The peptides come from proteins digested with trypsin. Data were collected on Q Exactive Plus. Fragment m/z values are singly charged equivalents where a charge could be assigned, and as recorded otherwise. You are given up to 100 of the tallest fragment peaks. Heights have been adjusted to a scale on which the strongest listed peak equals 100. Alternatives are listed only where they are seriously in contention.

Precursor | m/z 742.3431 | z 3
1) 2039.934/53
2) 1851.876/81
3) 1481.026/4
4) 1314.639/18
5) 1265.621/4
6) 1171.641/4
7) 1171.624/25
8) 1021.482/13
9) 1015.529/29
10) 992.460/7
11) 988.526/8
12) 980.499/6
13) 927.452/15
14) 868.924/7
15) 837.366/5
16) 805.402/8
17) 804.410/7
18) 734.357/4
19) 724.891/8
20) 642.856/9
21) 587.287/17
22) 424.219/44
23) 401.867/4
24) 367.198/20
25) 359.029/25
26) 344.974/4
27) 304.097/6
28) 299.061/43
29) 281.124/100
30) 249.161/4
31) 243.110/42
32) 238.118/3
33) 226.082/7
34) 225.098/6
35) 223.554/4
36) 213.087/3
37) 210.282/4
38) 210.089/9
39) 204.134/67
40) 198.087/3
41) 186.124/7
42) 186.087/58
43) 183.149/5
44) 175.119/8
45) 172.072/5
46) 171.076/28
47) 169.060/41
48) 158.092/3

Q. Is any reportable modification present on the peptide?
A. Yes. Modification entry: carbamidomethylation on C7.

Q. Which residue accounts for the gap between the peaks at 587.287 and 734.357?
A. They sit 147.070 apart, and that matches phenylalanine (F) (residue mass 147.068).

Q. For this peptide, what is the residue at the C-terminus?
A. K, lysine.

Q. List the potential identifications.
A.
1. ANGMDEC[+57.0215]YIRPIAFYGYGK (prob. 0.99)

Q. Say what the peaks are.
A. 158.09 a2; 169.06 b2-NH3; 172.07 int(NG); 186.09 b2; 186.12 y2-H2O; 204.13 y2; 225.10 b3-H2O; 226.08 b3-NH3; 243.11 b3; 304.10 int(GMD); 367.20 y3; 424.22 y4; 587.29 y5; 642.86 y11++; 734.36 y6; 804.41 y13++; 805.40 y7; 868.92 y14++; 1015.53 y9; 1171.62 y10; 1851.88 y15; 2039.93 y17